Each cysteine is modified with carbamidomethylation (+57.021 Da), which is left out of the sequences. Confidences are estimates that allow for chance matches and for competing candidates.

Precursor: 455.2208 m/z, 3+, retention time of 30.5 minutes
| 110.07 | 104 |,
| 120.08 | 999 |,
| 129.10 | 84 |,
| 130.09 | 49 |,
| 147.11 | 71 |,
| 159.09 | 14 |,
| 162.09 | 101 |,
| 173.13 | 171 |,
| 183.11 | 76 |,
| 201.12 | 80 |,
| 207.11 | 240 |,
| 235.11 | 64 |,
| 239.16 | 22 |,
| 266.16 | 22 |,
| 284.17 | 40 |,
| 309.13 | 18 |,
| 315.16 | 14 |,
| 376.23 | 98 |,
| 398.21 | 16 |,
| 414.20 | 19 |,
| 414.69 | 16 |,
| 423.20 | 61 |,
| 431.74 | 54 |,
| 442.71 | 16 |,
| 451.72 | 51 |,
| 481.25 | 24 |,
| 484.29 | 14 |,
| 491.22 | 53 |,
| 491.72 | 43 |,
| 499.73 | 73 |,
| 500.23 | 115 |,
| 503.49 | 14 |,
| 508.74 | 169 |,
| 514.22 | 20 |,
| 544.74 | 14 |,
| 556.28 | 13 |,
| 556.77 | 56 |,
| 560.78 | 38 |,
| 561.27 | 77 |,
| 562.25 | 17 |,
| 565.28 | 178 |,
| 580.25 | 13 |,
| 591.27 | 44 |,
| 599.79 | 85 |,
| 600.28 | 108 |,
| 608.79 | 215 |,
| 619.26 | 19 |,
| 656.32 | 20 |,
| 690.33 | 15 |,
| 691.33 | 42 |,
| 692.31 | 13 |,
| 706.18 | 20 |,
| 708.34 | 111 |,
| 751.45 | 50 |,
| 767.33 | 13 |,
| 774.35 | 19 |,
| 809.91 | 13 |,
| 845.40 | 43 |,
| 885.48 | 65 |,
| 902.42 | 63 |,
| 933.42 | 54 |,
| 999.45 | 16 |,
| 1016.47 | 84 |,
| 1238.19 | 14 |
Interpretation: FSINGHFYNHK
P(correct): 99%
Not ruled out: n/a
Mods: none; Elemental formula: C64H86N18O16; Calculated mass: 1362.6469 Da; Mass error: -4.6 ppm; Matched intensity: 77%; Backbone bonds with an ion: 10 of 10
Interpreted peaks: 147.11: y(1) +K | 284.17: y(2) +H | 398.21: y(3) +N | 561.27: y(4) +Y | 708.34: y(5) +F | 845.40: y(6) +H | 423.20: y(6)^2 | 902.42: y(7) +G | 451.72: y(7)^2 | 1016.47: y(8) +N | 508.74: y(8)^2 | 565.28: y(9)^2 +I | 608.79: y(10)^2 +S | 235.11: b(2) +FS | 656.32: b(6) | 129.10: y(1)-H2O | 130.09: y(1)-NH3 | 266.16: y(2)-H2O | 414.69: y(6)-NH3^2 | 999.45: y(8)-NH3 | 500.23: y(8)-NH3^2 | 556.77: y(9)-NH3^2 | 599.79: y(10)-H2O^2 | 600.28: y(10)-NH3^2 | 207.11: a(2) | 173.13: int SI-CO | 183.11: int SI-H2O | 201.12: int SI | 309.13: int NGH | 315.16: int SIN | 110.07: immonium H | 120.08: immonium F

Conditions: Sample: Homo sapiens. The digest was prepared with trypsin. Fragment ions were generated by HCD.